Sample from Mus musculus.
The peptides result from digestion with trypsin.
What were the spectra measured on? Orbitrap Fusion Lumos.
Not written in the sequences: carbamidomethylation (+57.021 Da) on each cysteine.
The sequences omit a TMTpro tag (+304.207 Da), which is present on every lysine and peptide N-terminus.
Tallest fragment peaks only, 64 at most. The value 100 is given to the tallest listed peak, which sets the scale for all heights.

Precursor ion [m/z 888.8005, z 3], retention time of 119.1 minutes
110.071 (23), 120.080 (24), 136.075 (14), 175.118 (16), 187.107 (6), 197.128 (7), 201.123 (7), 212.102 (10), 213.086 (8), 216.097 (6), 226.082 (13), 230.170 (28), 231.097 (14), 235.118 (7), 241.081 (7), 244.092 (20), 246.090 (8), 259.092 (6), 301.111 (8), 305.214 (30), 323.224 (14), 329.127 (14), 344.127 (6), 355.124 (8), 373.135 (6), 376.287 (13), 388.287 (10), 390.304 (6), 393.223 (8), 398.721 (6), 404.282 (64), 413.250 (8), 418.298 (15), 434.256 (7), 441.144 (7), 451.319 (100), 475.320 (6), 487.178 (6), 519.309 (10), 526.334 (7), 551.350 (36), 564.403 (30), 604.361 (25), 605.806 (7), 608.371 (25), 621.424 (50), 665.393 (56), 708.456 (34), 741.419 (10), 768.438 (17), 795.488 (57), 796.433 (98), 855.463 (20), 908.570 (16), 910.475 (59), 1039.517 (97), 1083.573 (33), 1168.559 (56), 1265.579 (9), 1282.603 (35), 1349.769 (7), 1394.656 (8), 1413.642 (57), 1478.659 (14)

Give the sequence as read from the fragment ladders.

Given a precursor m/z of 888.8005 and a charge of 3+, the neutral mass equals 2663.380 Da.

y series, read from the C-terminus, starting from water plus a proton (19.018):
y1 451.319: +432.301 = K(+304.21)
y2 564.403: +113.084 = L/I
y3 621.424: +57.021 = G
y4 708.456: +87.032 = S
y5 795.488: +87.032 = S
y6 908.570: +113.082 = L/I
Delta (MH+ - last y): 1755.82 = residues not identified by this step

The b ladder begins at 1.007 (a proton) and is read from the N-terminus:
b1 404.282: +403.275 = V with the terminal +304.21
b2 551.350: +147.068 = F
b3 608.371: +57.021 = G
b4 665.393: +57.022 = G
b5 796.433: +131.040 = M
b6 910.475: +114.042 = N
b7 1039.517: +129.042 = E
b8 1168.559: +129.042 = E
b9 1282.603: +114.044 = N
b10 1413.642: +131.039 = M

Given the precursor mass, the b ion at 1413.642 and the y ion at 908.570 break bonds that are 343.18 apart: residues not identified by this step

The steps fix VFGGMNEENM(343.18 Da)LSSGLK, where a mass stands for residues that they leave open. Any L could be I.

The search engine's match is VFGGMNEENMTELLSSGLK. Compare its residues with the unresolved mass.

The gap of 343.18 is TEL, calculated 343.174.
Whole peptide: calculated 2663.380 Da, measured 2663.380.

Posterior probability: 0.99
What each peak is:
451.319 y1
564.403 y2
621.424 y3
708.456 y4
795.488 y5
908.570 y6
404.282 b1
551.350 b2
608.371 b3
665.393 b4
796.433 b5
910.475 b6
1039.517 b7
1168.559 b8
1282.603 b9
1413.642 b10
1265.579 b9-NH3
376.287 a1
768.438 a5
201.123 internal LS
213.086 internal TE-H2O
216.097 internal NE-CO
226.082 internal NE-H2O
231.097 internal TE
241.081 internal EE-H2O
244.092 internal NE
246.090 internal MN
259.092 internal EE
355.124 internal NEE-H2O
373.135 internal NEE
487.178 internal NEEN
120.080 F immonium
305.214 intact tag